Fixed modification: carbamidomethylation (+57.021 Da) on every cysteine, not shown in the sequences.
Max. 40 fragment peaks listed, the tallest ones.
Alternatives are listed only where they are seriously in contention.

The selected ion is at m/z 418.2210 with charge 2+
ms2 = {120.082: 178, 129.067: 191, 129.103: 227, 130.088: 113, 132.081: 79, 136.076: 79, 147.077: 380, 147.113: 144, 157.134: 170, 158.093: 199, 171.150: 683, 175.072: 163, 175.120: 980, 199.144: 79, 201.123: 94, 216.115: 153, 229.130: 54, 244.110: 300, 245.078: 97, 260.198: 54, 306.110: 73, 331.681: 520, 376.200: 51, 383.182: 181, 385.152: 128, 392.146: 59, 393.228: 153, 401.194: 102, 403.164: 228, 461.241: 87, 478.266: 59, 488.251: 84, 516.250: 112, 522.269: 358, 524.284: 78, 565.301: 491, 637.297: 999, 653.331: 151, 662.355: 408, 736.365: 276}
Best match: VVDEFAR, 99%
PTMs: none
Formula: C37H58N10O12
Calculated mass: 834.4236 Da
Mass error: +4.6 ppm
Matched intensity: 46%
Measured neutral mass: 834.427 Da
Order taken from the database: F5-A6
Ions assigned:
m/z 637.297: y5
m/z 175.120: y1
m/z 171.150: a2
m/z 522.269: y4
m/z 736.365: y6
m/z 158.093: y1-NH3
m/z 120.082: immonium F
m/z 393.228: y3
m/z 245.078: DE internal
m/z 199.144: b2
m/z 392.146: DEF internal
m/z 229.130: y2-NH3
m/z 376.200: y3-NH3

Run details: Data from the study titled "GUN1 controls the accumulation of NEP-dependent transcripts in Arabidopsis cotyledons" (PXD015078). The sample analysed here came from Arabidopsis thaliana. Conditions of this sample: strain: Col-0; genotype: wild type; material: seedlings (cotyledons); treatment: lincomycin; time: 6 days after sowing; extract: soluble protein fraction. Peptides were produced with trypsin as the protease. Data were collected on Q Exactive.